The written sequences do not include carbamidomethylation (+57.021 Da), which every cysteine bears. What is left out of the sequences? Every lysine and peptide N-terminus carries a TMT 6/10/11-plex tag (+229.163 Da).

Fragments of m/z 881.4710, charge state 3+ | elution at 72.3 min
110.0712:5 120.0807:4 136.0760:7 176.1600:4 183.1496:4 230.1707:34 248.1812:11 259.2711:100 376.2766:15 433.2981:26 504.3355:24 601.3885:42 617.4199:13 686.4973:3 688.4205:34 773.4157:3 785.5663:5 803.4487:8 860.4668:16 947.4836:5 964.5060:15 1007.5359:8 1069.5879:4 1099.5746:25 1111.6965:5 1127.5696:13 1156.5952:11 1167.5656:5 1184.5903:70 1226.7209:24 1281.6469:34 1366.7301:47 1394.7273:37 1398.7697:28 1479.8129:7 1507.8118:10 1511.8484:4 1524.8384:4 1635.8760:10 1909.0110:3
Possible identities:
* RQFESSYGPLLQFGN[Deamidated]SPAGK | secure, 99%
Mods: deamidation on N15
Monoisotopic mass: 2641.3906 Da
Precursor mass error: +0.2 ppm
Explained intensity: 70%
Backbone bonds with an ion: 14 of 19
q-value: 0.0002
From protein: Protein CotJB (cotJB, Q45537)
Location: 55-74
Measured neutral mass: 2641.391 Da
Annotated peaks:
110.0712 5 ?
120.0807 4 imm F
136.0760 7 imm Y
176.1600 4 ?
183.1496 4 ?
230.1707 34 tag ion
248.1812 11 ?
259.2711 100 ?
376.2766 15 y1
433.2981 26 y2
504.3355 24 y3
601.3885 42 y4
617.4199 13 ?
686.4973 3 ?
688.4205 34 y5
773.4157 3 b4-NH3
785.5663 5 ?
803.4487 8 y6
860.4668 16 y7
947.4836 5 b6-NH3
964.5060 15 b6
1007.5359 8 y8
1069.5879 4 ?
1099.5746 25 a7
1111.6965 5 ?
1127.5696 13 b7
1156.5952 11 a8
1167.5656 5 b8-NH3
1184.5903 70 b8
1226.7209 24 ?
1281.6469 34 b9
1366.7301 47 a10
1394.7273 37 b10
1398.7697 28 ?
1479.8129 7 a11
1507.8118 10 b11
1511.8484 4 ?
1524.8384 4 ?
1635.8760 10 b12
1909.0110 3 ?

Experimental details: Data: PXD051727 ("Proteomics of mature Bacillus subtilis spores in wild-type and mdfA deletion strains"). Species sampled: Bacillus subtilis PY79. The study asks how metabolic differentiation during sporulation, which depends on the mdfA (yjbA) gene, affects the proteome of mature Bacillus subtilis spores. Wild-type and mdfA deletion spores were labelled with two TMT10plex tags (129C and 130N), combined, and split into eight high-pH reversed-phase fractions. Conditions of this sample: strain: PY79; material: mature spores; extract: high pH reversed-phase peptide fraction; fraction: 5. Proteolysis: trypsin. Analysis was carried out on Orbitrap Fusion.